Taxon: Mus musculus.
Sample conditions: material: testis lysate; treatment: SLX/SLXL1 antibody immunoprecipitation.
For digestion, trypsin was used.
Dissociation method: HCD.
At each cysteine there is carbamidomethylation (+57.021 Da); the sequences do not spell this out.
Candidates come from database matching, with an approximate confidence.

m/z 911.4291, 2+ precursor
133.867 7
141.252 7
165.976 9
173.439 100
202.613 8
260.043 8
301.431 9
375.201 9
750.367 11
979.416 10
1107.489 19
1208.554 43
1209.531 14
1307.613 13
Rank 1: INGTEVTQNDMIMAER - 90%
PTMs: none | Theoretical neutral mass: 1820.8397 Da | Share of listed intensity explained: 39% | Backbone bonds with an ion: 6 of 15 | Source protein: Leucine-rich repeat-containing protein 49 (Lrrc49, Q91YK0) | Protein positions: 527-542 | Protein's organism: Mus musculus
Assignments:
| m/z | ion |
|---|---|
| 375.201 | y3 |
| 750.367 | y6 |
| 979.416 | y8 |
| 1107.489 | y9 |
| 1208.554 | y10 |
| 1307.613 | y11 |